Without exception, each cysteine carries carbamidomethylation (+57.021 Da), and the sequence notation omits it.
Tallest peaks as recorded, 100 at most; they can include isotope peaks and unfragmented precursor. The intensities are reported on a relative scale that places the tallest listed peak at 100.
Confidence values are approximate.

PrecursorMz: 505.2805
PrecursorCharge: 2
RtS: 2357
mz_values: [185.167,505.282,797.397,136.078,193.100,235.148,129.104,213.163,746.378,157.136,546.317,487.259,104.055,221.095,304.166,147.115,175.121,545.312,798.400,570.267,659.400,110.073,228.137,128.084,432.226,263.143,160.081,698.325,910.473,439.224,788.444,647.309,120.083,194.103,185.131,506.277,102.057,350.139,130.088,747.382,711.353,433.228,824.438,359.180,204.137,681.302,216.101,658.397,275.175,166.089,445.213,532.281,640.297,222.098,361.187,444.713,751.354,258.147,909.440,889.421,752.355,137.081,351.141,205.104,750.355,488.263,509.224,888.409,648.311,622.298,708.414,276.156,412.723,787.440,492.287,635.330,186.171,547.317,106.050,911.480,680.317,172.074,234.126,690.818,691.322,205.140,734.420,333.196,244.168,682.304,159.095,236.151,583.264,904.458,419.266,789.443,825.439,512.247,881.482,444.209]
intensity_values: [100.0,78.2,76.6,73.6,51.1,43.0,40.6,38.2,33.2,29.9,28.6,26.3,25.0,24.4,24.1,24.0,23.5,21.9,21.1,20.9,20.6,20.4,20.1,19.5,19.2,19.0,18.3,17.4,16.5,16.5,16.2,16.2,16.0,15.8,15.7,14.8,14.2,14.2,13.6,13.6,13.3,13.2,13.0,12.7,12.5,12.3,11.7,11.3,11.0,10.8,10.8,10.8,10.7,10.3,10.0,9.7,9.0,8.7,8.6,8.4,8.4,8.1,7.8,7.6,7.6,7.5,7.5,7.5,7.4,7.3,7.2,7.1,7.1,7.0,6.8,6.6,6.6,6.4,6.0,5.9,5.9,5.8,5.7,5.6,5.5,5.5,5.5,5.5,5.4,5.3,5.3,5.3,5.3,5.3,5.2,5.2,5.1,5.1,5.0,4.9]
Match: VIVQMYEK
Probability: 99%
Close rivals: none close
PTMs: none; Theoretical neutral mass: 1008.5314 Da; Mass error: +14.9 ppm; From protein: DNA ligase (ligA, A0AAW9K8S4); Position in protein: 458-465; Protein's organism: Carnobacterium maltaromaticum; Precursor neutral mass: 1008.546 Da; Order not fixed by the main ion series: V1-I2
Assigned peaks:
m/z 102.057: Imm-E
m/z 104.055: Imm-M
m/z 129.104: y1-H2O
m/z 130.088: y1-NH3
m/z 136.078: Imm-Y
m/z 137.081: Imm-Y+i
m/z 147.115: y1
m/z 185.167: a2
m/z 186.171: a2+i
m/z 213.163: b2
m/z 258.147: y2-H2O
m/z 276.156: y2
m/z 359.180: int. VQM
m/z 439.224: y3
m/z 505.282: precursor^2
m/z 570.267: y4
m/z 680.317: y5-H2O
m/z 681.302: y5-NH3
m/z 682.304: y5-NH3+i
m/z 698.325: y5
m/z 797.397: y6
m/z 798.400: y6+i

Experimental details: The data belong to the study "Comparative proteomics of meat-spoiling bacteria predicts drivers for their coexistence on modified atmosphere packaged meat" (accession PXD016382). Sample conditions: material: bacterial cells; medium: meat simulation medium; time: exponential growth phase. Proteolysis: trypsin. Mass spectrometer Q Exactive HF-X, fragmentation HCD.